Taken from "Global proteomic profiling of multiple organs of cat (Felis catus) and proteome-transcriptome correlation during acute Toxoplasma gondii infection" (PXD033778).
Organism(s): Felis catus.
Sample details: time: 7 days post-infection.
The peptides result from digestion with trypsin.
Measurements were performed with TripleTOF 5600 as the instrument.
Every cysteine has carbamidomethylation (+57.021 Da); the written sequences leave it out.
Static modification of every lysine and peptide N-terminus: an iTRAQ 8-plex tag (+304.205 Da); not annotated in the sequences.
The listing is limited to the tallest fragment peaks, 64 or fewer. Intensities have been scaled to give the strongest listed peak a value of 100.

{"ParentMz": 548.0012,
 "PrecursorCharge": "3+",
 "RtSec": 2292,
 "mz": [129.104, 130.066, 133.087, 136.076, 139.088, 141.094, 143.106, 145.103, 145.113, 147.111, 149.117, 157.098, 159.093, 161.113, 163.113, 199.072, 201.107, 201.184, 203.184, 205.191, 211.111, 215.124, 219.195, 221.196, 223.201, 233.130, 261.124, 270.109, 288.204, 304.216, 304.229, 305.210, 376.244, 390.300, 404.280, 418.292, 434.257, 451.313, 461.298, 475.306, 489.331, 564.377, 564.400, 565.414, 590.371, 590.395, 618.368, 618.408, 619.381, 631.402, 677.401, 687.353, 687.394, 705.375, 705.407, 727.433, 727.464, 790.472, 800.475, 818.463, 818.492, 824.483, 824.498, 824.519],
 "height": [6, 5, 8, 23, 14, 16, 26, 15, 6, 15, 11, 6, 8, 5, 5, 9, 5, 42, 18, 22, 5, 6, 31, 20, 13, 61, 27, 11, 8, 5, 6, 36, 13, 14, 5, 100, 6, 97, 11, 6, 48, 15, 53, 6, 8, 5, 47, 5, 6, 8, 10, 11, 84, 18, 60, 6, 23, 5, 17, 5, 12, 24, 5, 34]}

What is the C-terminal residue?
It is lysine (K).

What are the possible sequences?
* IAESIPYLK [confident]

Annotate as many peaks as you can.
Y immonium 136.076
int(PY-CO) 233.130
int(PY) 261.124
tag ion 305.210
a1 390.300
b1 418.292
y1 451.313
b2 489.331
y2 564.400
a3 590.371
b3 618.368
b4-H2O 687.394
b4 705.407
y3 727.464
b5-H2O 800.475
b5 818.492
y4 824.519